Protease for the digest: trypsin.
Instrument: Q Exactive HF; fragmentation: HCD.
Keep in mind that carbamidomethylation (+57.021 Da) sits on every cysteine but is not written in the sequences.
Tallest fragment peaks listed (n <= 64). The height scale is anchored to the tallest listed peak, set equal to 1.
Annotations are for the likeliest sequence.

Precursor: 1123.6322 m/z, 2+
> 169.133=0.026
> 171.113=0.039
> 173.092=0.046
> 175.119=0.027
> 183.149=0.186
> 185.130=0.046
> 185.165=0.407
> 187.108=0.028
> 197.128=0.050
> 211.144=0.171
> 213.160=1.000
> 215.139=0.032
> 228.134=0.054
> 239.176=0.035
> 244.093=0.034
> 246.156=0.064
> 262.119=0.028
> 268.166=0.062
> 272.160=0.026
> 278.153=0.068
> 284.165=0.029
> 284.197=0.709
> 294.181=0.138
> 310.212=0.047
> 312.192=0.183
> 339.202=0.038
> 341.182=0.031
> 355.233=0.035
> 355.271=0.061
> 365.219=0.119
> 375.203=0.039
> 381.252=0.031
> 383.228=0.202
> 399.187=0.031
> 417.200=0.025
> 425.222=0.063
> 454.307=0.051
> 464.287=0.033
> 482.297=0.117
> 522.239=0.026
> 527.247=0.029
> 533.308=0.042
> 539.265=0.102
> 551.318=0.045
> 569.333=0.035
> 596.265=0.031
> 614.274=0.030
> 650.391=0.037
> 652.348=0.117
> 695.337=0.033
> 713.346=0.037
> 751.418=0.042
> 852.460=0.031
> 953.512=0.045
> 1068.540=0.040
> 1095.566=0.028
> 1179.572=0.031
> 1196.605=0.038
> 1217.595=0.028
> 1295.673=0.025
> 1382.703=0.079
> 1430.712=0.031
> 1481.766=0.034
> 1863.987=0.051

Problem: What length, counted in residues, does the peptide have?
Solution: 21 residues.

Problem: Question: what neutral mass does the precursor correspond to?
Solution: 2245.250 Da, which is the difference m/z − 1.00728 multiplied by 2.

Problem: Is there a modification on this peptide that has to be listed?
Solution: Nope.

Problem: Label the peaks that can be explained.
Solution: 278.153 (y2 +MK), 425.222 (y3 +F), 539.265 (y4 +N), 652.348 (y5 +L), 751.418 (y6 +V), 852.460 (y7 +T), 953.512 (y8 +T), 1068.540 (y9 +D), 1196.605 (y10 +Q), 1295.673 (y11 +V), 1382.703 (y12 +S), 1481.766 (y13 +V), 1863.987 (y17), 213.160 (b2 +VL), 284.197 (b3 +A), 522.239 (y4-NH3), 1179.572 (y10-NH3), 185.165 (a2), 169.133 (internal VP-CO), 171.113 (internal AV), 173.092 (internal TA), 183.149 (internal PL-CO), 185.130 (internal LA), 187.108 (internal VS), 197.128 (internal VP), 211.144 (internal PL), 215.139 (internal LT), 228.134 (internal VQ), 244.093 (internal QD), 262.119 (internal NF), 268.166 (internal AVP), 272.160 (internal TAV), 294.181 (internal PLT-H2O), 310.212 (internal VPL), 312.192 (internal PLT), 375.203 (internal LNF), 381.252 (internal LAVP), 383.228 (internal PLTA), 417.200 (internal DTTV), 482.297 (internal PLTAV), 569.333 (internal PLTAVS)

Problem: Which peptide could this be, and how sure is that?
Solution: VLAVPLTAVSVQDTTVLNFMK (0.99)

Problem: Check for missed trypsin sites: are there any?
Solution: Missed sites: 0.

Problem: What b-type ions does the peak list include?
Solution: b2 and b3.

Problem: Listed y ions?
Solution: y2, y3, y4, y5, y6, y7, y8, y9, y10, y11, y12, y13 and y17.

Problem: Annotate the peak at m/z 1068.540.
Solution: m/z 1068.540 is labelled y9, which refers to the last 9 residues (DTTVLNFMK), charge 1+.